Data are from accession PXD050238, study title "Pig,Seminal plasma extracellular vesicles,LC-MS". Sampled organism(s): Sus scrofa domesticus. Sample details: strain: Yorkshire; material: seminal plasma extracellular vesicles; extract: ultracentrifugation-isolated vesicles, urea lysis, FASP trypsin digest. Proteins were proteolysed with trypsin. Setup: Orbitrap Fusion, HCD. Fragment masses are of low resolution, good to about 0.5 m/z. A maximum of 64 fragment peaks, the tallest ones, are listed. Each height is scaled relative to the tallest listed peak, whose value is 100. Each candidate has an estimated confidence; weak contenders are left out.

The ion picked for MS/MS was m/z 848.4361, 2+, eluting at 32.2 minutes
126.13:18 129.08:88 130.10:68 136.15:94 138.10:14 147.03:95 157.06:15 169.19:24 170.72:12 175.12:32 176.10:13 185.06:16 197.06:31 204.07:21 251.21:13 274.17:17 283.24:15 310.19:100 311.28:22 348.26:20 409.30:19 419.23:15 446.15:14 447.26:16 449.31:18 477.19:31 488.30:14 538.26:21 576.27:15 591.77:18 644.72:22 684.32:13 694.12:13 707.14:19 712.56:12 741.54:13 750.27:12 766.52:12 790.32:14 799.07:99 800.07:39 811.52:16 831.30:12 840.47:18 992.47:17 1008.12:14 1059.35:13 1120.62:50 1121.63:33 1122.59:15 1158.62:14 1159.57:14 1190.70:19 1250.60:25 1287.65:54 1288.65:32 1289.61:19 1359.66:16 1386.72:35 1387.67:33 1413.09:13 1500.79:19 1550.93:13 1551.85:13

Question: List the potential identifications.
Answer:
- VPSYEPLRTDEVYK - firm

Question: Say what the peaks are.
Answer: 129.08 = y1-H2O, 136.15 = imm Y, 147.03 = y1, 169.19 = a2, 197.06 = b2, 310.19 = y2, 409.30 = y3, 419.23 = a4, 447.26 = b4, 538.26 = y4, 576.27 = b5, 707.14 = y11++, 741.54 = y12-H2O++, 799.07 = y13++, 1120.62 = y9, 1121.63 = y9 M+1, 1158.62 = b10, 1287.65 = b11, 1288.65 = b11 M+1, 1386.72 = b12, 1387.67 = b12 M+1

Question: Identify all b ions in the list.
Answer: b2, b4, b5, b10, b11 and b12.